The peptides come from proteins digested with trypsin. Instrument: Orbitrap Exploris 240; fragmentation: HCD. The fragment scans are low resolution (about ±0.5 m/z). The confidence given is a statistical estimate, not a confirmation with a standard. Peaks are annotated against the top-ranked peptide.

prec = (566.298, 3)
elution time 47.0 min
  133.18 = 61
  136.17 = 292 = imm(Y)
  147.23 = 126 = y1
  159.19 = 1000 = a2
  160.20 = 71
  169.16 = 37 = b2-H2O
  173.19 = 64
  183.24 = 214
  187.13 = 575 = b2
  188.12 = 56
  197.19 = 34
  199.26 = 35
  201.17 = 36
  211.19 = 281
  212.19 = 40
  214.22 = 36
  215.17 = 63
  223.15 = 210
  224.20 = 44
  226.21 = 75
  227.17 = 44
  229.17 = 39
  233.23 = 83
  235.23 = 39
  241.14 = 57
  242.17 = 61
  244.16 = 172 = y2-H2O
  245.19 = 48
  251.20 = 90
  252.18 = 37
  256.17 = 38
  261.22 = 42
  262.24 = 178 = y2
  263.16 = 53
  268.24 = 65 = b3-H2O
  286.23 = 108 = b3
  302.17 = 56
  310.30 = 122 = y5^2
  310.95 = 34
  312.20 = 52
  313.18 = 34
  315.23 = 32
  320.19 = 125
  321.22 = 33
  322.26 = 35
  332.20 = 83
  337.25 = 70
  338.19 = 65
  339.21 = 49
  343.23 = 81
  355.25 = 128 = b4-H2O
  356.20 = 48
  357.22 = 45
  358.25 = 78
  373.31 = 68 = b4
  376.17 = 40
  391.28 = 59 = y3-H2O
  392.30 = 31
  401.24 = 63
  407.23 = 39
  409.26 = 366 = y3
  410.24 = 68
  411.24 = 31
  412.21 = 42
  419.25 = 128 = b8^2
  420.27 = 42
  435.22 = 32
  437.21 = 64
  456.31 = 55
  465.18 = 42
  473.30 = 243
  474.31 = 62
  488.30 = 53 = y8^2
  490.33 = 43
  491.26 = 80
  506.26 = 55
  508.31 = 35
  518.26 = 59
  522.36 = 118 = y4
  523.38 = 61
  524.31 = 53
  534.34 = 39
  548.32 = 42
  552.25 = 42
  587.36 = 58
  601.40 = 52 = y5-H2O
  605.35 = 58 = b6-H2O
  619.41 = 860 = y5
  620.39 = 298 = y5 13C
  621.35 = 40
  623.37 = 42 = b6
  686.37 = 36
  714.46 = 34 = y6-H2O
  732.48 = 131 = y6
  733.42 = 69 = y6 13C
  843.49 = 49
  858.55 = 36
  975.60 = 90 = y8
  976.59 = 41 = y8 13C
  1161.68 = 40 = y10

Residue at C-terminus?
Lysine [K].

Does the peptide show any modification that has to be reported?
Modifications to report: none.

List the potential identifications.
- SVVSYSVDQLPLFDK, probability 99%

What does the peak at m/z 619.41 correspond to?
Ion: y5. m/z: 619.41. Corresponds to the last 5 residues (PLFDK), charge 1+.

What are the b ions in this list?
b2, b3, b4, b6 and b8.

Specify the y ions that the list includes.
y1, y2, y3, y4, y5, y6, y8 and y10.